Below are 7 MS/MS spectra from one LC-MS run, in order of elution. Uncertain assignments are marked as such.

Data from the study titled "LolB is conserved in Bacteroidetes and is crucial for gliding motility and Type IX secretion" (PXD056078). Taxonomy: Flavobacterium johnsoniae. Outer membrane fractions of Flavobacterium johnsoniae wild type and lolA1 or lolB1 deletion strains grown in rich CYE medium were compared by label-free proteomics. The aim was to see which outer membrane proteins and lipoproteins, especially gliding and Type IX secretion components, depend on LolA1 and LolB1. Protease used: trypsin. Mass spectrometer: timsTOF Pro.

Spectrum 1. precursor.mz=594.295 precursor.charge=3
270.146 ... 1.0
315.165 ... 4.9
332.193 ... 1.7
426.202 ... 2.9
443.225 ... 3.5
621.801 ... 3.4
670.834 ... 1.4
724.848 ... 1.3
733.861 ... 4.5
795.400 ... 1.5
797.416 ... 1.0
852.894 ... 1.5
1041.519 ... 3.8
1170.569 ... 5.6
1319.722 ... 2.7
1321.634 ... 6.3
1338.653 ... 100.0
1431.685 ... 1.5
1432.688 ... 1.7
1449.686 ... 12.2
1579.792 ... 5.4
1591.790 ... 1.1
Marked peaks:
- b3, 315.165
- b4-NH3, 426.202
- b4, 443.225
- y13-H2O++, 724.848
- y13++, 733.861
- y9, 1041.519
- y10, 1170.569
- y12-NH3, 1321.634
- y12, 1338.653
- y13-NH3, 1449.686
- y14, 1579.792
Putative peptide: SNLQPAEGSTHNQNKR
Certainty: high, 90%
Bond coverage: 5 of 15
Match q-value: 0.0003
Peptide ends: one end was not made by the enzyme

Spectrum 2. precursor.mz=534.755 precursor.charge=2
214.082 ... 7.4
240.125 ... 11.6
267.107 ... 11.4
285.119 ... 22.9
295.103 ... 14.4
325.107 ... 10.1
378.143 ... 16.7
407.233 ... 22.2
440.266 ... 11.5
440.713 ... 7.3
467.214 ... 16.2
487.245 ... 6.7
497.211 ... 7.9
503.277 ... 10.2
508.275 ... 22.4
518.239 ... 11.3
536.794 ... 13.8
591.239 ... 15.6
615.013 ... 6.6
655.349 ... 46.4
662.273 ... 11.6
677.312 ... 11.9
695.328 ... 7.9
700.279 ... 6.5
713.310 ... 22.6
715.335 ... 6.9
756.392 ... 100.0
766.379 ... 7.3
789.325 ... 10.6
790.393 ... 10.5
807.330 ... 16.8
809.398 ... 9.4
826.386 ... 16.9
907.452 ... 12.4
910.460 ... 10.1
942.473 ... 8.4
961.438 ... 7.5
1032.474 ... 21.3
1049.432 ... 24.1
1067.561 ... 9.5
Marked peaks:
- b4-H2O, 295.103
- y3, 407.233
- y4, 508.275
- y5, 655.349
- b7, 662.273
- y6, 756.392
- b8-H2O, 807.330
Putative peptide: ADGS(-18.01)TFTYPK
Certainty: very low, 20%
Competing matches: AD(-18.01)GSTFTYPK [very low, 20%]

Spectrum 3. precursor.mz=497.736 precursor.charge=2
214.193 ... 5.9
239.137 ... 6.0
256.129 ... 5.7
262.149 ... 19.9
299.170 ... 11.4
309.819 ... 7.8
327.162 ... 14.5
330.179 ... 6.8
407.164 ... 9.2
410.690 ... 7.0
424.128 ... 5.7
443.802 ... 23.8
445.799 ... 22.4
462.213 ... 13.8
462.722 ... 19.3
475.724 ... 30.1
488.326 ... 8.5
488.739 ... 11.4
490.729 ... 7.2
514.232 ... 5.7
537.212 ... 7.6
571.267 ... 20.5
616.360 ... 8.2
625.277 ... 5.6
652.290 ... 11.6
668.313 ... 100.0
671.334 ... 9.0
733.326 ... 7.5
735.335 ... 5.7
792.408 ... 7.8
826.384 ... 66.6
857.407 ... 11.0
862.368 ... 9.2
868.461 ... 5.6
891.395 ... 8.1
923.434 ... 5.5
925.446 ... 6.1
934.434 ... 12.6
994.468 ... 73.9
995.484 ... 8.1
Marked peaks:
- b3, 256.129
- y2, 262.149
- a4, 299.170
- b4, 327.162
- int PGHD, 407.164
- b9++, 410.690
- y9++, 462.213
- parent-H2O++, 488.739
- y4, 514.232
- y5, 571.267
- y6, 668.313
- b8, 733.326
- y8, 826.384
- y9, 923.434
- parent, 994.468
Putative peptide: APSAPGHDSR
Certainty: very high, 99%
Bond coverage: 8 of 9
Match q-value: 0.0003
Peptide ends: one end was not made by the enzyme

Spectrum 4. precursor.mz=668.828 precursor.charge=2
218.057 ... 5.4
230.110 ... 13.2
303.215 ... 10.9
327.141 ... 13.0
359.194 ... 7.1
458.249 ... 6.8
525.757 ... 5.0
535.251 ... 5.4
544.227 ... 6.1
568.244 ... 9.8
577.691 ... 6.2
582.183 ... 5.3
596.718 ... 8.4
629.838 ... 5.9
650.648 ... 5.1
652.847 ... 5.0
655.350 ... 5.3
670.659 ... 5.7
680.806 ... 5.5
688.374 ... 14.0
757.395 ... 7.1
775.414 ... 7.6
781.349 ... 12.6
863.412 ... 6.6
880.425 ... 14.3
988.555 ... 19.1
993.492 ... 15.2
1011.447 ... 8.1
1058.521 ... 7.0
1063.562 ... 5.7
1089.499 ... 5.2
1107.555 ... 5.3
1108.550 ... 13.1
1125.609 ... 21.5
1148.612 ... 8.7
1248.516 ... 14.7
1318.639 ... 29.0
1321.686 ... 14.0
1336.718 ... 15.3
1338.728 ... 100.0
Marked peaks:
- y2, 230.110
- b5, 568.244
- b8, 781.349
- b9, 880.425
- b10, 993.492
- b11, 1107.555
Putative peptide: DHDLSGVGVINPN
Certainty: moderate, 80%

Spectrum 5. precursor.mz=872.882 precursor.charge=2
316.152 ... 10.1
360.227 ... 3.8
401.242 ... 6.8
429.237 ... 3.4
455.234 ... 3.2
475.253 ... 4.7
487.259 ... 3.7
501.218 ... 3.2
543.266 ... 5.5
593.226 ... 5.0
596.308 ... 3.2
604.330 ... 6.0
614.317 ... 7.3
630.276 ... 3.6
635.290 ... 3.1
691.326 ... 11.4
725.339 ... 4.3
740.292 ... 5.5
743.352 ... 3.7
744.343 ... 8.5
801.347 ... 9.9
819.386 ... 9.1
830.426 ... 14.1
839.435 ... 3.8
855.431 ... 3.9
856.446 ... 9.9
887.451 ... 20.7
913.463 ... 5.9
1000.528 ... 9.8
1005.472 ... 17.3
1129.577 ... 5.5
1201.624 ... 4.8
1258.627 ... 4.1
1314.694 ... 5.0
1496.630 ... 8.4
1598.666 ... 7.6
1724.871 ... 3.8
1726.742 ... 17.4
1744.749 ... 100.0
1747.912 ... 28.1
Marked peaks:
- y3, 360.227
- y4, 475.253
- b5, 593.226
- y6, 691.326
- b6, 740.292
- y7, 819.386
- y8, 1005.472
- y12, 1496.630
- b13, 1598.666
- parent, 1744.749
Putative peptide: FTN(+0.98)DNFWQSEDNVK
Certainty: low, 60%
Competing matches: FTNDN(+0.98)FWQSEDNVK [very low, 35%]

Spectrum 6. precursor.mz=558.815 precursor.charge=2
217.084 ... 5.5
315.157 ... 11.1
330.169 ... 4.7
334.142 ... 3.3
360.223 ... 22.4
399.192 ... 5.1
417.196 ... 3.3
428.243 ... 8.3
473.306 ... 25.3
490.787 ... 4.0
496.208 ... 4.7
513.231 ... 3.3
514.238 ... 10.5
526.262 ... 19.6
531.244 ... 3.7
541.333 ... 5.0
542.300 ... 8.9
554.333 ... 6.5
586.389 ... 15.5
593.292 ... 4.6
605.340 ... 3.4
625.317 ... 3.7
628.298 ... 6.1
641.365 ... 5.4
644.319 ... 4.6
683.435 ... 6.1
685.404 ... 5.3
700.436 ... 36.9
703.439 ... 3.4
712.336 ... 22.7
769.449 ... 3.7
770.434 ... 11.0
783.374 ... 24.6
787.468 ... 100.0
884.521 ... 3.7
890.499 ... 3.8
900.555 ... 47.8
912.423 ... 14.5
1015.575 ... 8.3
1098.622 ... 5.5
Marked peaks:
- b2, 217.084
- b3, 330.169
- y3, 360.223
- b4-H2O, 399.192
- b4, 417.196
- y4, 473.306
- b5-H2O, 513.231
- b5, 531.244
- y5, 586.389
- b6, 644.319
- y6, 700.436
- y7-H2O, 769.449
- y7-NH3, 770.434
- y7, 787.468
- y8, 900.555
- y9, 1015.575
Putative peptide: TDISNIINVK
Certainty: very high, 99%
Bond coverage: 7 of 9
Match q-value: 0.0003
Peptide ends: one end was not made by the enzyme

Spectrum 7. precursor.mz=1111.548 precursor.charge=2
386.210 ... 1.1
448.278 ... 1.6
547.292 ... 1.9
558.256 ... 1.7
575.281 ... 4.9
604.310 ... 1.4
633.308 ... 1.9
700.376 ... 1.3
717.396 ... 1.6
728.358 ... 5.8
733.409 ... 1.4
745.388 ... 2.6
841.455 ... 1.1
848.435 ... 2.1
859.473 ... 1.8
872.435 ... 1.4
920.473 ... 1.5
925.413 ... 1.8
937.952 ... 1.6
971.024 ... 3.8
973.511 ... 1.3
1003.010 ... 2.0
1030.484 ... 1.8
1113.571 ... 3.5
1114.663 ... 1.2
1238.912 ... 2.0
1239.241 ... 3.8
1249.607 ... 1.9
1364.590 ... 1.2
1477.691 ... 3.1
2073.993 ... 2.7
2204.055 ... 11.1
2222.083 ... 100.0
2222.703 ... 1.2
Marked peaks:
- y4, 448.278
- b5-H2O, 558.256
- b7-H2O, 728.358
- y7, 733.409
- b8-H2O, 841.455
- y8, 848.435
- b8, 859.473
- y18++, 937.952
- parent, 2222.083
Putative peptide: FAEDLGILDNNTADDAVTTVK
Certainty: high, 90%
Bond coverage: 5 of 20
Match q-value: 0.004
Peptide ends: one end was not made by the enzyme